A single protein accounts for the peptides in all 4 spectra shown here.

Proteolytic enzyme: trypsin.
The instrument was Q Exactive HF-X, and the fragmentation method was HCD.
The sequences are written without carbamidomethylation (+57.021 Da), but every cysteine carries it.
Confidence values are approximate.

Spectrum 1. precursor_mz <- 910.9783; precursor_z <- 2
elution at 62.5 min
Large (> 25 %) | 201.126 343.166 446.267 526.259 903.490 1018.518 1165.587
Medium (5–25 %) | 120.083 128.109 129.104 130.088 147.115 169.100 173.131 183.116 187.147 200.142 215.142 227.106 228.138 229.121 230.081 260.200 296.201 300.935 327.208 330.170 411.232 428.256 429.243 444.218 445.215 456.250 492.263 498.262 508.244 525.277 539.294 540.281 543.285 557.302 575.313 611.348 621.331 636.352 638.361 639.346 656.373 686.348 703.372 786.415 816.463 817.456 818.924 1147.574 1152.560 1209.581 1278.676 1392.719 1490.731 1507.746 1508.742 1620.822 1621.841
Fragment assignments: 1165.587 y_10, 1018.518 y_9, 201.126 b_2, 903.490 y_8, 343.166 internal-LDN, 446.267 y_4, 526.259 b_5-17, 575.313 y_5, 260.200 y_2, 173.131 a_2, 1278.676 y_11, 296.201 b_3-18, 183.116 b_2-18, 147.115 y_1, 703.372 y_6, 1508.742 y_13 M+1, 228.138 internal-NL, 1507.746 y_13, 120.083 imm(F), 1392.719 y_12, 816.463 y_7, 656.373 b_6, 330.170 internal-TLD, 557.302 y_5-18, 429.243 b_4, 639.346 b_6-17, 543.285 b_5, 187.147 internal-TL-28, 215.142 internal-TL, 230.081 internal-DN, 686.348 y_6-17, 129.104 y_1-18, 411.232 b_4-18, 444.218 internal-TLDN, 1147.574 y_10-18, 525.277 b_5-18, 786.415 b_7-17, 200.142 internal-NL-28, 456.250 internal-LDNL, 428.256 y_4-18, 1490.731 y_13-17, 1620.822 y_14, 638.361 b_6-18, 130.088 y_1-17, 229.121 internal-LD
Peptide: VTLDNLFDSLQEGELK - 0.99

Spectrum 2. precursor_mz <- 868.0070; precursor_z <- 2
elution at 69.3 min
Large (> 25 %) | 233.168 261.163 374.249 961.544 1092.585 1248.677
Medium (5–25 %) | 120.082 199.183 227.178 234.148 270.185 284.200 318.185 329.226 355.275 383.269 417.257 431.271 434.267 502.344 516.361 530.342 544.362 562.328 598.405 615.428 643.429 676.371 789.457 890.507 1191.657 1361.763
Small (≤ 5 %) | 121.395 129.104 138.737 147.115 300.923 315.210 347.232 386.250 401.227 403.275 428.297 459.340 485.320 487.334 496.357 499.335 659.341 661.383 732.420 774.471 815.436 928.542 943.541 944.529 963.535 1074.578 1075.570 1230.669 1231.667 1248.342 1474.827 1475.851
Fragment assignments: 261.163 b_2, 374.249 b_3, 1092.585 y_10, 1248.677 y_12, 961.544 y_9, 233.168 a_2, 890.507 y_8, 676.371 y_6, 789.457 y_7, 1361.763 y_13, 431.271 internal-FLLG, 120.082 imm(F), 434.267 y_4, 1191.657 y_11, 234.148 y_2, 643.429 b_6, 270.185 internal-LGV, 199.183 internal-LL-28, 329.226 y_3-18, 615.428 a_6, 227.178 internal-LL, 284.200 internal-LLG, 544.362 b_5, 383.269 internal-LLGV, 562.328 y_5, 516.361 a_5, 487.334 b_4, 459.340 a_4, 1231.667 y_12-18 M+1, 347.232 y_3, 659.341 y_6-17, 147.115 y_1, 1230.669 y_12-18, 1074.578 y_10-18, 129.104 y_1-18, 943.541 y_9-18, 401.227 internal-LGVM, 774.471 b_7, 928.542 b_9-18
Peptide: LFLLGVMATLNQSLSK - 0.99

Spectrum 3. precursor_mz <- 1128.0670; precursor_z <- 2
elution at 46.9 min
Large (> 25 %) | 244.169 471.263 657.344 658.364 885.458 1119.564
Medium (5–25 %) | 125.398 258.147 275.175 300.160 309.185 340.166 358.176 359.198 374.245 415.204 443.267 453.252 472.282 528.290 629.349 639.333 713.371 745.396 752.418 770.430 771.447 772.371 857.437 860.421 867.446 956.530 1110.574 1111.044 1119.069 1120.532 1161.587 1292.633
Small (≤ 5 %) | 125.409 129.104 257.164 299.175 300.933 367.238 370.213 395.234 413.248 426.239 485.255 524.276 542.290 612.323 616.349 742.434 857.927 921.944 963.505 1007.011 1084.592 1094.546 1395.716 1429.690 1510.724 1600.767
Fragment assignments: 1119.564 parent-17^2+, 1119.069 parent-18^2+, 275.175 y_2, 745.396 y_6, 258.147 y_2-17, 1161.587 y_10, 374.245 y_3, 860.421 y_7, 772.371 y_13^2+, 857.437 y_15^2+, 300.160 b_3, 1292.633 y_11, 257.164 y_2-18, 1094.546 b_10, 1600.767 y_14, 1007.011 y_18^2+, 1429.690 y_12, 963.505 b_9, 1510.724 b_14, 921.944 y_16^2+, 616.349 y_5, 542.290 b_5, 413.248 b_4, 1395.716 b_13, 524.276 b_5-18, 129.104 y_1-18, 395.234 b_4-18
Peptide: ELGIELGNHMSTIDENQVQK - 0.99

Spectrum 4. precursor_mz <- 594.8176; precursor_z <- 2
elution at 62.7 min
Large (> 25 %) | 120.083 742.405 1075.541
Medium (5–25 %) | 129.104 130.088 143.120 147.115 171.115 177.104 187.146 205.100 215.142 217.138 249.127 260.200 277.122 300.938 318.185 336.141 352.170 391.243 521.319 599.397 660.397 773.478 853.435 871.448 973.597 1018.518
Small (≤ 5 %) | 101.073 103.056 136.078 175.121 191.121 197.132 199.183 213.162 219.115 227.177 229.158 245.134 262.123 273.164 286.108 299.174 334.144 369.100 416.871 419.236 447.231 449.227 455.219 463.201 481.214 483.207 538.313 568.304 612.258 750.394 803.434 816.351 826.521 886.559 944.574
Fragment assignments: 120.083 imm(F), 742.405 y_6, 1075.541 y_9, 871.448 y_7, 171.115 b_2, 249.127 internal-FE-28, 277.122 internal-FE, 147.115 y_1, 1018.518 y_8, 391.243 y_3, 260.200 y_2, 143.120 a_2, 130.088 y_1-17, 205.100 internal-GF, 318.185 b_3, 177.104 internal-GF-28, 129.104 y_1-18, 336.141 internal-GFM, 853.435 y_7-18, 352.170 internal-FGF, 217.138 internal-MI-28, 334.144 internal-GFE, 245.134 internal-MI, 538.313 y_4, 447.231 b_4, 449.227 internal-GFMI, 419.236 a_4, 481.214 internal-GFEF
Peptide: LGFEFGFMIK - 0.99

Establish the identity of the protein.
Translation initiation factor IF-2 (infB, A0AAW9JZQ6, Carnobacterium maltaromaticum).

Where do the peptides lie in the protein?
ELGIELGNHMSTIDENQVQK (26-45), LFLLGVMATLNQSLSK (271-286), VTLDNLFDSLQEGELK (609-624), LGFEFGFMIK (794-803).

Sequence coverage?
Of the 825 residues in the protein, the peptides cover 62, or 8%.